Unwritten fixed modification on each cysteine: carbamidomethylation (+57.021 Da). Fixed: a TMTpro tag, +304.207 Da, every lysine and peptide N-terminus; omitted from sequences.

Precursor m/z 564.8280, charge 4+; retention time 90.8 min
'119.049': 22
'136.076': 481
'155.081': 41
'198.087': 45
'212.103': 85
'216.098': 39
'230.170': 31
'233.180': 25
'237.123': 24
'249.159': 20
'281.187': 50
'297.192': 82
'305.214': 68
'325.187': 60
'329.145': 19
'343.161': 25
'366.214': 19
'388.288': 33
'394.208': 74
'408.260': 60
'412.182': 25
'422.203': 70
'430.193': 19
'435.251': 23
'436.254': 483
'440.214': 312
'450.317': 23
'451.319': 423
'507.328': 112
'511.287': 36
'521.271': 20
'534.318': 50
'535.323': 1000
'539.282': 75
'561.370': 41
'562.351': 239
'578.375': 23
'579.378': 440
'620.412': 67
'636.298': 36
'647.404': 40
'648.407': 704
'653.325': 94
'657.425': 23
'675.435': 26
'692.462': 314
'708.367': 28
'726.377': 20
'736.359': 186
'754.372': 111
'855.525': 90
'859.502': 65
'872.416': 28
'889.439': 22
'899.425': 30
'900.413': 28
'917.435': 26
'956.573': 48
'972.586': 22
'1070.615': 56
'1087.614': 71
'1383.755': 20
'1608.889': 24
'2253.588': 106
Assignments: immonium Y = 136.076, int. PG = 155.081, int. NT-H2O = 198.087, int. PGG = 212.103, int. NT = 216.098, cleaved tag = 305.214, int. IPGG = 325.187, int. DVN = 329.145, int. GGID = 343.161, a1 = 408.260, int. DVNT = 430.193, b1 = 436.254, int. PGGID = 440.214, y1 = 451.319, a2 = 507.328, b2 = 535.323, int. PGGIDV = 539.282, y2-H2O = 561.370, y2-NH3 = 562.351, y2 = 579.378, a3 = 620.412, b3 = 648.407, y3-NH3 = 675.435, y3 = 692.462, y4 = 855.525, b6 = 859.502, y5 = 956.573, b7 = 972.586, y6 = 1070.615, b8 = 1087.614, b11-H2O = 1383.755, y12 = 1608.889
Putative IDs:
1) MVIPGGIDVNTYLQK	confident, 99%
Modifications: only the fixed ones; Elemental formula: C90[13C]14H172N20[15N]4O28S; Theoretical neutral mass: 2255.2845 Da; Precursor error: -0.7 ppm; Backbone bonds with an ion: 12 of 14; Protein: Dihydropyrimidinase-related protein 1 (Crmp1, Q62950); Protein positions: 64-78; Measured neutral mass: 2255.283 Da

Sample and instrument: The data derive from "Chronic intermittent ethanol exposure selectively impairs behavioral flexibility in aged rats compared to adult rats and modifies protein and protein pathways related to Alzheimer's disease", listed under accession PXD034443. This one is from Rattus norvegicus. Sample conditions: material: hippocampus; time: aged (70 weeks old at start); tmt mix: ethanol gavage and water gavage rats; fraction: 16. The proteins had been digested by trypsin. MS instrument: Q Exactive HF.